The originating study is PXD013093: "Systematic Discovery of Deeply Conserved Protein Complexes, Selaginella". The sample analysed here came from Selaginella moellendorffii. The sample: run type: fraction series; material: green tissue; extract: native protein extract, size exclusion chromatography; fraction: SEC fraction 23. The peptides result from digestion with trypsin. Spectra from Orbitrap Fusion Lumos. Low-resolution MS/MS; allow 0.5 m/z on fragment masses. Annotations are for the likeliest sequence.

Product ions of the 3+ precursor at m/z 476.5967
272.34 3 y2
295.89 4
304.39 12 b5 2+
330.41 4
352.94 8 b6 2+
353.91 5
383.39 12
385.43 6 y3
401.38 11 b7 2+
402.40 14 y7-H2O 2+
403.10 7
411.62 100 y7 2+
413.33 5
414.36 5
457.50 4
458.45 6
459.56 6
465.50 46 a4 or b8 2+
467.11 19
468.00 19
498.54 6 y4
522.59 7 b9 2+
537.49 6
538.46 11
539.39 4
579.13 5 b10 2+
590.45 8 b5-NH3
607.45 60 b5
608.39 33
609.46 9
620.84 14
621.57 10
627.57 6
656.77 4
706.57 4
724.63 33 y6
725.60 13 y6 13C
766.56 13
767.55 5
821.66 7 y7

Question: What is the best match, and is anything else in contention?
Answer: HLQNNPPELIPR
Certainty: 99%

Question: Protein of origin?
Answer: Acetylornithine deacetylase (SELMODRAFT_106336, D8S173), residues 29 to 40; it is shared, with other genes numbering 1.

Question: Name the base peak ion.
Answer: m/z 411.62, ion y7 2+, the last 7 residues (PPELIPR), charge 2+.

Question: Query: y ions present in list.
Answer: y2, y3, y4, y6 and y7.

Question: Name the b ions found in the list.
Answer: b5, b6, b7, b9 and b10.